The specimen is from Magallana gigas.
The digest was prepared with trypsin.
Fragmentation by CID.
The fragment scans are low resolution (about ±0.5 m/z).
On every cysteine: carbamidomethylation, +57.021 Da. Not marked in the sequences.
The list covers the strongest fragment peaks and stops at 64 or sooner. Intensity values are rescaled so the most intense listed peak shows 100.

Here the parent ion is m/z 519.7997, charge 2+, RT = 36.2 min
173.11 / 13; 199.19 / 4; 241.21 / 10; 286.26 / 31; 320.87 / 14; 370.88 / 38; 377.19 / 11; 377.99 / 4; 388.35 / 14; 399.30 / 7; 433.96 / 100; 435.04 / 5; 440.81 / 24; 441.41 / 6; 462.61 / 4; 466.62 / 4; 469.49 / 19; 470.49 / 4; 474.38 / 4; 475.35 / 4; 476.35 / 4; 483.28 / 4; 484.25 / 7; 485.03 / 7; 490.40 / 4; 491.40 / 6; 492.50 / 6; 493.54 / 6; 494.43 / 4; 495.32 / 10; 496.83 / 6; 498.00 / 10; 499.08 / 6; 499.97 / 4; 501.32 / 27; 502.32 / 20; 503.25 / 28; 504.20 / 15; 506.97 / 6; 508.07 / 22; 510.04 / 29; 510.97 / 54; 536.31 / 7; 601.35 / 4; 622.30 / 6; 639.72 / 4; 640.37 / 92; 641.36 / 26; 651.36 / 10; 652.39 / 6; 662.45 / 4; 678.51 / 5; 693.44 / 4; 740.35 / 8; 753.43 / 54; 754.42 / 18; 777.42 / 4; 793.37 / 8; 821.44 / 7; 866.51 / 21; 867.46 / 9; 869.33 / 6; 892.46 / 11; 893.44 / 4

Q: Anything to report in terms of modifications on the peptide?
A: The answer is no.

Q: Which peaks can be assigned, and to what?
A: 388.35 = y4, 503.25 = y5, 640.37 = y6, 320.87 = y6 2+, 753.43 = y7, 377.19 = y7 2+, 866.51 = y8, 433.96 = y8 2+, 469.49 = y9 2+, 173.11 = b2, 286.26 = b3, 399.30 = b4, 536.31 = b5, 651.36 = b6, 821.44 = b8, 892.46 = b9, 622.30 = y6-H2O, 510.97 = precursor-H2O 2+, 641.36 = y6 isotope, 652.39 = b6 isotope, 754.42 = y7 isotope, 867.46 = y8 isotope, 893.44 = b9 isotope

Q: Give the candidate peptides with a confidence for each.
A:
- TALIHDGLAK (99%)

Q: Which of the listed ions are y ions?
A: y4, y5, y6, y7, y8 and y9.

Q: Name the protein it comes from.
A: 40S ribosomal protein S12 (CGI_10028202, K1R8C6), residues 29 to 38 (shared; other genes: 1).